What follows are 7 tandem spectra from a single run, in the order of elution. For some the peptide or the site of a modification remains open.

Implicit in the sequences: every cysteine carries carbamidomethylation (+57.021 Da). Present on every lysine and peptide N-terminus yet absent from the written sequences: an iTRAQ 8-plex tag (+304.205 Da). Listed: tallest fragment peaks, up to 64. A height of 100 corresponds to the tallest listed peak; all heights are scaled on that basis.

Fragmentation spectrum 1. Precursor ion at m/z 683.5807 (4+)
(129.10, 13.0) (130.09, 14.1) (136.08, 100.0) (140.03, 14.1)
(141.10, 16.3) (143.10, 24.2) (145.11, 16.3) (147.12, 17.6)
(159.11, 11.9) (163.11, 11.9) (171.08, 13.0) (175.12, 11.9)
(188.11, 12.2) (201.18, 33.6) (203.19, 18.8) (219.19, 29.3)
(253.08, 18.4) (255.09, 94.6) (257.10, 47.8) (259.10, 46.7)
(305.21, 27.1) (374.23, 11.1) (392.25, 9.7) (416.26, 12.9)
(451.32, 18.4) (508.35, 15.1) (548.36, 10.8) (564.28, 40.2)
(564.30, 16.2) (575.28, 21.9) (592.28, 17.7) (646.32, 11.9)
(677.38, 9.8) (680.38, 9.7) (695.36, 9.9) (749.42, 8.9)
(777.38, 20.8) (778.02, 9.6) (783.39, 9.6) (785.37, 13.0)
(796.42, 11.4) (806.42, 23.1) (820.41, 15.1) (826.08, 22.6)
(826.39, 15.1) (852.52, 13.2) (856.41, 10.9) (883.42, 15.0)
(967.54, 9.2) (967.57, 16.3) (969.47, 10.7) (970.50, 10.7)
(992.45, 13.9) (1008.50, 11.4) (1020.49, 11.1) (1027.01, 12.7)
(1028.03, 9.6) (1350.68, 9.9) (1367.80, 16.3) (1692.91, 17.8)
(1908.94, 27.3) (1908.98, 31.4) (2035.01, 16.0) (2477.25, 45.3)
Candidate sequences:
1. SEQGMTTSSAGSMTPRSPLM[Oxidation]TPR via the M+1 peak (prob. 0.15)
2. SDGLISDLSQADSPGSHERGQDR (prob. 0.10)
3. SEQGMTTSSAGSM[Oxidation]TPRSPLMTPR via the M+1 peak (prob. 0.05)
Fragment annotation for the first candidate:
(129.10, 13.0)[unassigned] (130.09, 14.1)[unassigned] (136.08, 100.0)[unassigned] (140.03, 14.1)[unassigned]
(141.10, 16.3)[unassigned] (143.10, 24.2)[unassigned] (145.11, 16.3)[unassigned] (147.12, 17.6)[unassigned]
(159.11, 11.9)[unassigned] (163.11, 11.9)[unassigned] (171.08, 13.0)[unassigned] (175.12, 11.9)[y1]
(188.11, 12.2)[unassigned] (201.18, 33.6)[unassigned] (203.19, 18.8)[unassigned] (219.19, 29.3)[unassigned]
(253.08, 18.4)[unassigned] (255.09, 94.6)[unassigned] (257.10, 47.8)[unassigned] (259.10, 46.7)[unassigned]
(305.21, 27.1)[intact tag] (374.23, 11.1)[unassigned] (392.25, 9.7)[b1] (416.26, 12.9)[unassigned]
(451.32, 18.4)[unassigned] (508.35, 15.1)[unassigned] (548.36, 10.8)[unassigned] (564.28, 40.2)[unassigned]
(564.30, 16.2)[unassigned] (575.28, 21.9)[unassigned] (592.28, 17.7)[unassigned] (646.32, 11.9)[unassigned]
(677.38, 9.8)[unassigned] (680.38, 9.7)[unassigned] (695.36, 9.9)[y12^2+] (749.42, 8.9)[unassigned]
(777.38, 20.8)[unassigned] (778.02, 9.6)[unassigned] (783.39, 9.6)[unassigned] (785.37, 13.0)[unassigned]
(796.42, 11.4)[unassigned] (806.42, 23.1)[unassigned] (820.41, 15.1)[unassigned] (826.08, 22.6)[unassigned]
(826.39, 15.1)[unassigned] (852.52, 13.2)[unassigned] (856.41, 10.9)[unassigned] (883.42, 15.0)[unassigned]
(967.54, 9.2)[unassigned] (967.57, 16.3)[unassigned] (969.47, 10.7)[unassigned] (970.50, 10.7)[unassigned]
(992.45, 13.9)[b17-NH3^2+] (1008.50, 11.4)[unassigned] (1020.49, 11.1)[unassigned] (1027.01, 12.7)[unassigned]
(1028.03, 9.6)[unassigned] (1350.68, 9.9)[unassigned] (1367.80, 16.3)[unassigned] (1692.91, 17.8)[unassigned]
(1908.94, 27.3)[unassigned] (1908.98, 31.4)[unassigned] (2035.01, 16.0)[unassigned] (2477.25, 45.3)[unassigned]

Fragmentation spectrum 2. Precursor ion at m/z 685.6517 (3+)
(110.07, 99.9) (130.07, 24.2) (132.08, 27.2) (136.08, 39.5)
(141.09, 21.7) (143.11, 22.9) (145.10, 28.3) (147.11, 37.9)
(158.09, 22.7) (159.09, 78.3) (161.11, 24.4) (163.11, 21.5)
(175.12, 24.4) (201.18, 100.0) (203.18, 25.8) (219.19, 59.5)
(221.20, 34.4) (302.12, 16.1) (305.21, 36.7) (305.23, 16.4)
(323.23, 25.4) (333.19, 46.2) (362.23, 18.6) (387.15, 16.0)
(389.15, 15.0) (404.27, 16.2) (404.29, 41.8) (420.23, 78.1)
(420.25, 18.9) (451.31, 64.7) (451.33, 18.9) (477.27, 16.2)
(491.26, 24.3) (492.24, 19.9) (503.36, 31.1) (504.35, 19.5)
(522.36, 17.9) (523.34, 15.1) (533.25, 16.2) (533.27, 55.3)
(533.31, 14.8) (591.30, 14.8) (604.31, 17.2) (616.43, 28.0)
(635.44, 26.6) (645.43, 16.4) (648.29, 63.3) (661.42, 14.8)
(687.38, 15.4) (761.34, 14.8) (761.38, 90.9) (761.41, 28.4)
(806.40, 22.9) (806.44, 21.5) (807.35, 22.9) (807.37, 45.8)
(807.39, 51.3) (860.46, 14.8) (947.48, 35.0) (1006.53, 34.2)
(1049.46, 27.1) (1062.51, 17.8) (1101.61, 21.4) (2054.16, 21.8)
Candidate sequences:
1. N[Deamidated]GNTDWDSVIDAEASR (prob. 0.99)
Modified residues: deamidation on N1
Chemical formula: C78[13C]7H131N24[15N]O34
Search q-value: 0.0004
Fragment annotation:
(110.07, 99.9)[unassigned] (130.07, 24.2)[unassigned] (132.08, 27.2)[unassigned] (136.08, 39.5)[unassigned]
(141.09, 21.7)[unassigned] (143.11, 22.9)[unassigned] (145.10, 28.3)[unassigned] (147.11, 37.9)[unassigned]
(158.09, 22.7)[y1-NH3] (159.09, 78.3)[imm. W] (161.11, 24.4)[unassigned] (163.11, 21.5)[unassigned]
(175.12, 24.4)[y1] (201.18, 100.0)[unassigned] (203.18, 25.8)[unassigned] (219.19, 59.5)[unassigned]
(221.20, 34.4)[unassigned] (302.12, 16.1)[unassigned] (305.21, 36.7)[intact tag] (305.23, 16.4)[unassigned]
(323.23, 25.4)[unassigned] (333.19, 46.2)[y3] (362.23, 18.6)[unassigned] (387.15, 16.0)[int(DAEA)]
(389.15, 15.0)[unassigned] (404.27, 16.2)[unassigned] (404.29, 41.8)[unassigned] (420.23, 78.1)[b1]
(420.25, 18.9)[unassigned] (451.31, 64.7)[unassigned] (451.33, 18.9)[unassigned] (477.27, 16.2)[b2]
(491.26, 24.3)[unassigned] (492.24, 19.9)[unassigned] (503.36, 31.1)[unassigned] (504.35, 19.5)[unassigned]
(522.36, 17.9)[unassigned] (523.34, 15.1)[unassigned] (533.25, 16.2)[unassigned] (533.27, 55.3)[y5]
(533.31, 14.8)[unassigned] (591.30, 14.8)[b3] (604.31, 17.2)[unassigned] (616.43, 28.0)[unassigned]
(635.44, 26.6)[unassigned] (645.43, 16.4)[unassigned] (648.29, 63.3)[y6] (661.42, 14.8)[unassigned]
(687.38, 15.4)[unassigned] (761.34, 14.8)[unassigned] (761.38, 90.9)[y7] (761.41, 28.4)[unassigned]
(806.40, 22.9)[unassigned] (806.44, 21.5)[unassigned] (807.35, 22.9)[unassigned] (807.37, 45.8)[b5]
(807.39, 51.3)[unassigned] (860.46, 14.8)[y8] (947.48, 35.0)[y9] (1006.53, 34.2)[unassigned]
(1049.46, 27.1)[unassigned] (1062.51, 17.8)[y10] (1101.61, 21.4)[unassigned] (2054.16, 21.8)[unassigned]

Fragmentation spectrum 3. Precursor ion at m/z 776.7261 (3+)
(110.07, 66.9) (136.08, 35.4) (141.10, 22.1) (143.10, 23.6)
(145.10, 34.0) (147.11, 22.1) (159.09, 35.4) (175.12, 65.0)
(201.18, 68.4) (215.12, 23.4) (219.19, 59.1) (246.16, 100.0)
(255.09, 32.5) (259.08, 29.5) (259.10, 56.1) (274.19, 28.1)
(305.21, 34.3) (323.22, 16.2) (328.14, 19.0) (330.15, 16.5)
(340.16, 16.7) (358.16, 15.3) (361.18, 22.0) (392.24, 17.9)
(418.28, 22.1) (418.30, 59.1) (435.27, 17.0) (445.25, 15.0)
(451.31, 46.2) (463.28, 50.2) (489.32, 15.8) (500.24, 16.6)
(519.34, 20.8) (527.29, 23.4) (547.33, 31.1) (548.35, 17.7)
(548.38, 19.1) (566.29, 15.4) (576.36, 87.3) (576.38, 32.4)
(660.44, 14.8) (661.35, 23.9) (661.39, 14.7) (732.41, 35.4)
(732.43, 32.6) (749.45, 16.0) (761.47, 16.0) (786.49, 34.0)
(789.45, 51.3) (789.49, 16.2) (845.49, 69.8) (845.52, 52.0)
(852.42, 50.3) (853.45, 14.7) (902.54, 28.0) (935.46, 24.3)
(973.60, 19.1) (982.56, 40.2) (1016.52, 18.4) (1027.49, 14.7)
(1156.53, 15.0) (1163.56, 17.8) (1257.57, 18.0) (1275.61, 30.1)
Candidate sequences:
1. LQDALHAMQIQVDEAN[Deamidated]AR (prob. 0.90)
Modified residues: deamidation on N16
Chemical formula: C91[13C]7H162N29[15N]O33S
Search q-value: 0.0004
Fragment annotation:
(110.07, 66.9)[imm. H] (136.08, 35.4)[unassigned] (141.10, 22.1)[unassigned] (143.10, 23.6)[unassigned]
(145.10, 34.0)[unassigned] (147.11, 22.1)[unassigned] (159.09, 35.4)[unassigned] (175.12, 65.0)[y1]
(201.18, 68.4)[unassigned] (215.12, 23.4)[unassigned] (219.19, 59.1)[unassigned] (246.16, 100.0)[y2]
(255.09, 32.5)[unassigned] (259.08, 29.5)[unassigned] (259.10, 56.1)[unassigned] (274.19, 28.1)[unassigned]
(305.21, 34.3)[unassigned] (323.22, 16.2)[unassigned] (328.14, 19.0)[unassigned] (330.15, 16.5)[unassigned]
(340.16, 16.7)[unassigned] (358.16, 15.3)[unassigned] (361.18, 22.0)[y3] (392.24, 17.9)[unassigned]
(418.28, 22.1)[unassigned] (418.30, 59.1)[b1] (435.27, 17.0)[unassigned] (445.25, 15.0)[unassigned]
(451.31, 46.2)[unassigned] (463.28, 50.2)[unassigned] (489.32, 15.8)[unassigned] (500.24, 16.6)[y9-NH3^2+]
(519.34, 20.8)[unassigned] (527.29, 23.4)[unassigned] (547.33, 31.1)[unassigned] (548.35, 17.7)[unassigned]
(548.38, 19.1)[unassigned] (566.29, 15.4)[unassigned] (576.36, 87.3)[unassigned] (576.38, 32.4)[unassigned]
(660.44, 14.8)[unassigned] (661.35, 23.9)[unassigned] (661.39, 14.7)[b3] (732.41, 35.4)[b4]
(732.43, 32.6)[unassigned] (749.45, 16.0)[unassigned] (761.47, 16.0)[unassigned] (786.49, 34.0)[unassigned]
(789.45, 51.3)[unassigned] (789.49, 16.2)[unassigned] (845.49, 69.8)[unassigned] (845.52, 52.0)[b5]
(852.42, 50.3)[unassigned] (853.45, 14.7)[unassigned] (902.54, 28.0)[unassigned] (935.46, 24.3)[unassigned]
(973.60, 19.1)[unassigned] (982.56, 40.2)[b6] (1016.52, 18.4)[unassigned] (1027.49, 14.7)[unassigned]
(1156.53, 15.0)[unassigned] (1163.56, 17.8)[unassigned] (1257.57, 18.0)[y11-H2O] (1275.61, 30.1)[y11]

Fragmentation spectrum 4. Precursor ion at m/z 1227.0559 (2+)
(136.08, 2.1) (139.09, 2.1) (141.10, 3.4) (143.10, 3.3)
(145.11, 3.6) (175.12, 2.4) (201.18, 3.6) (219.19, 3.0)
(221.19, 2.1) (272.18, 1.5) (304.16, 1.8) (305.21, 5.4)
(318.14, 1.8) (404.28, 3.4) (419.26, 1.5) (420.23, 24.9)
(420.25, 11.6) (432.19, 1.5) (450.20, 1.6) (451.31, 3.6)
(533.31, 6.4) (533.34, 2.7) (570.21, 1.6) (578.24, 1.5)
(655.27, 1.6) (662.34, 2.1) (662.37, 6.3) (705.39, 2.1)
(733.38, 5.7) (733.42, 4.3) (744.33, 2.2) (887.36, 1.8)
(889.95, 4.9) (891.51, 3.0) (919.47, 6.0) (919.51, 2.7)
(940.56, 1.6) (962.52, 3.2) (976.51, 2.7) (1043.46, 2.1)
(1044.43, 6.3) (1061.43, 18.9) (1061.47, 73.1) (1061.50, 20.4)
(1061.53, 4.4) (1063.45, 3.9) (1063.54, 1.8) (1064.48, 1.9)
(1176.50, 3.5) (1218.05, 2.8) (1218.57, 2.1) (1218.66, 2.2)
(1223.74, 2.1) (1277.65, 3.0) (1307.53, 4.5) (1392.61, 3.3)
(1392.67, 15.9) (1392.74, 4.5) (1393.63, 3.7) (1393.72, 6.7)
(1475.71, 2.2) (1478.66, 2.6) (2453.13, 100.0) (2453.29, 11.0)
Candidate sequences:
1. N[Deamidated]LEAWGGLMDPGYNYYER (prob. 0.98)
Modified residues: deamidation on N1
Chemical formula: C104[13C]7H157N26[15N]O34S
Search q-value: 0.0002
Fragment annotation:
(136.08, 2.1)[imm. Y] (139.09, 2.1)[unassigned] (141.10, 3.4)[unassigned] (143.10, 3.3)[unassigned]
(145.11, 3.6)[unassigned] (175.12, 2.4)[y1] (201.18, 3.6)[unassigned] (219.19, 3.0)[unassigned]
(221.19, 2.1)[unassigned] (272.18, 1.5)[unassigned] (304.16, 1.8)[y2] (305.21, 5.4)[unassigned]
(318.14, 1.8)[unassigned] (404.28, 3.4)[unassigned] (419.26, 1.5)[unassigned] (420.23, 24.9)[b1]
(420.25, 11.6)[unassigned] (432.19, 1.5)[int(PGYN)] (450.20, 1.6)[y3-NH3] (451.31, 3.6)[unassigned]
(533.31, 6.4)[unassigned] (533.34, 2.7)[unassigned] (570.21, 1.6)[unassigned] (578.24, 1.5)[unassigned]
(655.27, 1.6)[unassigned] (662.34, 2.1)[unassigned] (662.37, 6.3)[b3] (705.39, 2.1)[unassigned]
(733.38, 5.7)[unassigned] (733.42, 4.3)[unassigned] (744.33, 2.2)[y5] (887.36, 1.8)[unassigned]
(889.95, 4.9)[unassigned] (891.51, 3.0)[unassigned] (919.47, 6.0)[b5] (919.51, 2.7)[unassigned]
(940.56, 1.6)[unassigned] (962.52, 3.2)[unassigned] (976.51, 2.7)[b6] (1043.46, 2.1)[y8-H2O]
(1044.43, 6.3)[y8-NH3] (1061.43, 18.9)[unassigned] (1061.47, 73.1)[y8] (1061.50, 20.4)[unassigned]
(1061.53, 4.4)[unassigned] (1063.45, 3.9)[unassigned] (1063.54, 1.8)[unassigned] (1064.48, 1.9)[unassigned]
(1176.50, 3.5)[y9] (1218.05, 2.8)[precursor-H2O^2+] (1218.57, 2.1)[precursor-NH3^2+] (1218.66, 2.2)[unassigned]
(1223.74, 2.1)[unassigned] (1277.65, 3.0)[b9] (1307.53, 4.5)[y10] (1392.61, 3.3)[unassigned]
(1392.67, 15.9)[b10] (1392.74, 4.5)[unassigned] (1393.63, 3.7)[unassigned] (1393.72, 6.7)[unassigned]
(1475.71, 2.2)[unassigned] (1478.66, 2.6)[unassigned] (2453.13, 100.0)[precursor] (2453.29, 11.0)[unassigned]

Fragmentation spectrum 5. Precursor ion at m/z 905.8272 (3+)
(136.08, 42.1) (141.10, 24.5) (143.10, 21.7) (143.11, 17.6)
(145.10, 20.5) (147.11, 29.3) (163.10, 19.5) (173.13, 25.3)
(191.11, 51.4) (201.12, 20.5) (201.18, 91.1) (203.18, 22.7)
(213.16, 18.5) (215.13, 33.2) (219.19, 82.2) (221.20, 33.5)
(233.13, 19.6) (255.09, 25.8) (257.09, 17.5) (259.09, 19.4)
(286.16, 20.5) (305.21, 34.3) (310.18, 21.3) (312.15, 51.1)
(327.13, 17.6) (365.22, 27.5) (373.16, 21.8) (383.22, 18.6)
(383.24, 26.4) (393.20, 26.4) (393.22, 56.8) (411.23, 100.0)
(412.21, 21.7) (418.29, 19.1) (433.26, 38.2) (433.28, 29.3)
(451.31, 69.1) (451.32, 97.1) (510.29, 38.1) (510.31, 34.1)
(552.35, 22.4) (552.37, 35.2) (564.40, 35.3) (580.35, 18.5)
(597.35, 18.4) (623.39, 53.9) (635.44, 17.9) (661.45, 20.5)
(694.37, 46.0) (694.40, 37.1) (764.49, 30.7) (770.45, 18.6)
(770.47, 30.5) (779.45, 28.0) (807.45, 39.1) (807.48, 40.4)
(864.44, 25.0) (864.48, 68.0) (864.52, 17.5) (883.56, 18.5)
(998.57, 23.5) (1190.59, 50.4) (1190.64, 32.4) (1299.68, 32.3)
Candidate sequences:
1. QFNLGPN[Deamidated]GGILTSLN[Deamidated]LFATK (prob. 0.85)
Modified residues: deamidation on N7 and deamidation on N15
Chemical formula: C110[13C]14H199N29[15N]2O36
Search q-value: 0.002
Fragment annotation:
(136.08, 42.1)[unassigned] (141.10, 24.5)[unassigned] (143.10, 21.7)[unassigned] (143.11, 17.6)[unassigned]
(145.10, 20.5)[unassigned] (147.11, 29.3)[unassigned] (163.10, 19.5)[unassigned] (173.13, 25.3)[unassigned]
(191.11, 51.4)[unassigned] (201.12, 20.5)[unassigned] (201.18, 91.1)[unassigned] (203.18, 22.7)[unassigned]
(213.16, 18.5)[unassigned] (215.13, 33.2)[unassigned] (219.19, 82.2)[unassigned] (221.20, 33.5)[unassigned]
(233.13, 19.6)[unassigned] (255.09, 25.8)[unassigned] (257.09, 17.5)[unassigned] (259.09, 19.4)[unassigned]
(286.16, 20.5)[unassigned] (305.21, 34.3)[unassigned] (310.18, 21.3)[unassigned] (312.15, 51.1)[unassigned]
(327.13, 17.6)[unassigned] (365.22, 27.5)[unassigned] (373.16, 21.8)[unassigned] (383.22, 18.6)[unassigned]
(383.24, 26.4)[unassigned] (393.20, 26.4)[unassigned] (393.22, 56.8)[unassigned] (411.23, 100.0)[unassigned]
(412.21, 21.7)[unassigned] (418.29, 19.1)[unassigned] (433.26, 38.2)[b1] (433.28, 29.3)[y5-H2O^2+]
(451.31, 69.1)[unassigned] (451.32, 97.1)[y1] (510.29, 38.1)[unassigned] (510.31, 34.1)[unassigned]
(552.35, 22.4)[a2] (552.37, 35.2)[y2] (564.40, 35.3)[unassigned] (580.35, 18.5)[unassigned]
(597.35, 18.4)[unassigned] (623.39, 53.9)[y3] (635.44, 17.9)[unassigned] (661.45, 20.5)[unassigned]
(694.37, 46.0)[b3] (694.40, 37.1)[unassigned] (764.49, 30.7)[unassigned] (770.45, 18.6)[unassigned]
(770.47, 30.5)[y4] (779.45, 28.0)[unassigned] (807.45, 39.1)[b4] (807.48, 40.4)[unassigned]
(864.44, 25.0)[unassigned] (864.48, 68.0)[b5] (864.52, 17.5)[unassigned] (883.56, 18.5)[y5]
(998.57, 23.5)[y6] (1190.59, 50.4)[b9] (1190.64, 32.4)[unassigned] (1299.68, 32.3)[unassigned]

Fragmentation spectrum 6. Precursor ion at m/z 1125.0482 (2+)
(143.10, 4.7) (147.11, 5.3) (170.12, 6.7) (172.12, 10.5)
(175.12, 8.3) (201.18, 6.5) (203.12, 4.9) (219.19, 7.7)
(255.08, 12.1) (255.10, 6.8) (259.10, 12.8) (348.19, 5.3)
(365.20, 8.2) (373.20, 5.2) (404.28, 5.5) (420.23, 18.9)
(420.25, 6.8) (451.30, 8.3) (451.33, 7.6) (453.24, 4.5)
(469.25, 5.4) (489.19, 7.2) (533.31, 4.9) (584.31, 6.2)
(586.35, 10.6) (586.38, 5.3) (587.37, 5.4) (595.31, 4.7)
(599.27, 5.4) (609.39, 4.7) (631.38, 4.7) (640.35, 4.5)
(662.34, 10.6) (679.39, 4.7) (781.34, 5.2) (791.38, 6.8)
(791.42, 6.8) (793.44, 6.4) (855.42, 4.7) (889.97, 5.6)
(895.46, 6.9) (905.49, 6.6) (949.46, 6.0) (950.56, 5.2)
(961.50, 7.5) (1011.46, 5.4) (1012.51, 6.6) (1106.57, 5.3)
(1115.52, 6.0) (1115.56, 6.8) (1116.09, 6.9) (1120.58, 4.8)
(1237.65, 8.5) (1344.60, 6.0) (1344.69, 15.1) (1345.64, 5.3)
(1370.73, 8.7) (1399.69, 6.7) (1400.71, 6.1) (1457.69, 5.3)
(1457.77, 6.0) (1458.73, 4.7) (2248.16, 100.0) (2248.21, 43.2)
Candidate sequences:
1. DLEEIGFEYFDQ[Deamidated]LVAR (prob. 0.55)
Fragment annotation:
(143.10, 4.7)[unassigned] (147.11, 5.3)[unassigned] (170.12, 6.7)[unassigned] (172.12, 10.5)[unassigned]
(175.12, 8.3)[unassigned] (201.18, 6.5)[unassigned] (203.12, 4.9)[unassigned] (219.19, 7.7)[unassigned]
(255.08, 12.1)[unassigned] (255.10, 6.8)[unassigned] (259.10, 12.8)[unassigned] (348.19, 5.3)[unassigned]
(365.20, 8.2)[unassigned] (373.20, 5.2)[unassigned] (404.28, 5.5)[unassigned] (420.23, 18.9)[unassigned]
(420.25, 6.8)[unassigned] (451.30, 8.3)[unassigned] (451.33, 7.6)[unassigned] (453.24, 4.5)[unassigned]
(469.25, 5.4)[unassigned] (489.19, 7.2)[unassigned] (533.31, 4.9)[unassigned] (584.31, 6.2)[unassigned]
(586.35, 10.6)[unassigned] (586.38, 5.3)[unassigned] (587.37, 5.4)[unassigned] (595.31, 4.7)[unassigned]
(599.27, 5.4)[unassigned] (609.39, 4.7)[unassigned] (631.38, 4.7)[unassigned] (640.35, 4.5)[unassigned]
(662.34, 10.6)[unassigned] (679.39, 4.7)[unassigned] (781.34, 5.2)[unassigned] (791.38, 6.8)[unassigned]
(791.42, 6.8)[b4] (793.44, 6.4)[unassigned] (855.42, 4.7)[unassigned] (889.97, 5.6)[unassigned]
(895.46, 6.9)[unassigned] (905.49, 6.6)[unassigned] (949.46, 6.0)[unassigned] (950.56, 5.2)[unassigned]
(961.50, 7.5)[b6] (1011.46, 5.4)[unassigned] (1012.51, 6.6)[y8] (1106.57, 5.3)[unassigned]
(1115.52, 6.0)[unassigned] (1115.56, 6.8)[unassigned] (1116.09, 6.9)[unassigned] (1120.58, 4.8)[unassigned]
(1237.65, 8.5)[b8] (1344.60, 6.0)[unassigned] (1344.69, 15.1)[unassigned] (1345.64, 5.3)[y11]
(1370.73, 8.7)[unassigned] (1399.69, 6.7)[unassigned] (1400.71, 6.1)[b9] (1457.69, 5.3)[unassigned]
(1457.77, 6.0)[unassigned] (1458.73, 4.7)[y12] (2248.16, 100.0)[unassigned] (2248.21, 43.2)[unassigned]

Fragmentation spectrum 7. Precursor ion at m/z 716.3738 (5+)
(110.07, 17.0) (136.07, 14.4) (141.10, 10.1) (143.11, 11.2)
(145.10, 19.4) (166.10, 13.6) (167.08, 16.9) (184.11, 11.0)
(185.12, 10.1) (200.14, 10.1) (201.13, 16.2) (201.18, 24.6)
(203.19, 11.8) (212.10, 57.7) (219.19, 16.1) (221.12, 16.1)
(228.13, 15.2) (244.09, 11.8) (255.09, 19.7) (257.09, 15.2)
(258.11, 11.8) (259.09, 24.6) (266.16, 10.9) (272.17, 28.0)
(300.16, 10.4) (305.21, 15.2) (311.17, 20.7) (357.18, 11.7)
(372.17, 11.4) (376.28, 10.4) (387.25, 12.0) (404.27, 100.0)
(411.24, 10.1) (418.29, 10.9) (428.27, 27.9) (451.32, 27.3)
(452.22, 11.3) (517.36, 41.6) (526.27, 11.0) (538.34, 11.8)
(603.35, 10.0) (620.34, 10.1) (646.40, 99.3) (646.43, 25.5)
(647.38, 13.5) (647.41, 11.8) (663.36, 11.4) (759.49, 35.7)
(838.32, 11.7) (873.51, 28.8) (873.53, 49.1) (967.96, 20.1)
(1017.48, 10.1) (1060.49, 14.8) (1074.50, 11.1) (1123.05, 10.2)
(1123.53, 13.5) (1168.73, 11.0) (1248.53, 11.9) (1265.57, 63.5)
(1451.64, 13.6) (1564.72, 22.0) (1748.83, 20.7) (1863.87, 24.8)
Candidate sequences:
1. VLEINLVTFPNVADAILAN[Deamidated]GMFSHYDRPR (prob. 0.98)
Modified residues: deamidation on N19
Chemical formula: C155[13C]7H253N42[15N]O46S
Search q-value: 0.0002
Fragment annotation:
(110.07, 17.0)[imm. H] (136.07, 14.4)[imm. Y] (141.10, 10.1)[unassigned] (143.11, 11.2)[unassigned]
(145.10, 19.4)[unassigned] (166.10, 13.6)[unassigned] (167.08, 16.9)[unassigned] (184.11, 11.0)[unassigned]
(185.12, 10.1)[unassigned] (200.14, 10.1)[int(IN-CO)] (201.13, 16.2)[unassigned] (201.18, 24.6)[unassigned]
(203.19, 11.8)[unassigned] (212.10, 57.7)[int(PN)] (219.19, 16.1)[unassigned] (221.12, 16.1)[unassigned]
(228.13, 15.2)[int(IN)] (244.09, 11.8)[int(AN[Deamidated]G)] (255.09, 19.7)[unassigned] (257.09, 15.2)[unassigned]
(258.11, 11.8)[int(ADA)] (259.09, 24.6)[unassigned] (266.16, 10.9)[unassigned] (272.17, 28.0)[y2]
(300.16, 10.4)[unassigned] (305.21, 15.2)[intact tag] (311.17, 20.7)[int(PNV)] (357.18, 11.7)[int(EIN)]
(372.17, 11.4)[unassigned] (376.28, 10.4)[a1] (387.25, 12.0)[unassigned] (404.27, 100.0)[b1]
(411.24, 10.1)[y3-NH3] (418.29, 10.9)[unassigned] (428.27, 27.9)[y3] (451.32, 27.3)[unassigned]
(452.22, 11.3)[unassigned] (517.36, 41.6)[b2] (526.27, 11.0)[y4-NH3] (538.34, 11.8)[unassigned]
(603.35, 10.0)[unassigned] (620.34, 10.1)[unassigned] (646.40, 99.3)[b3] (646.43, 25.5)[unassigned]
(647.38, 13.5)[unassigned] (647.41, 11.8)[unassigned] (663.36, 11.4)[unassigned] (759.49, 35.7)[b4]
(838.32, 11.7)[unassigned] (873.51, 28.8)[unassigned] (873.53, 49.1)[b5] (967.96, 20.1)[y17^2+]
(1017.48, 10.1)[y18^2+] (1060.49, 14.8)[y8-NH3] (1074.50, 11.1)[y19^2+] (1123.05, 10.2)[y20^2+]
(1123.53, 13.5)[unassigned] (1168.73, 11.0)[b8-H2O] (1248.53, 11.9)[y10-NH3] (1265.57, 63.5)[y10]
(1451.64, 13.6)[y12] (1564.72, 22.0)[y13] (1748.83, 20.7)[y15] (1863.87, 24.8)[y16]

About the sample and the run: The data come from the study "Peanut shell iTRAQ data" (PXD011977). Sample source (organism): Arachis hypogaea. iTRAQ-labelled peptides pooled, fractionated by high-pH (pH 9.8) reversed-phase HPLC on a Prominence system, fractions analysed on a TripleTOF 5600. Experimental condition: run type: fraction series; material: shell; extract: high-pH reversed-phase peptide fraction; itraq channels: mixed treatment conditions. Peptides were generated by digestion with trypsin. The instrument was TripleTOF 5600.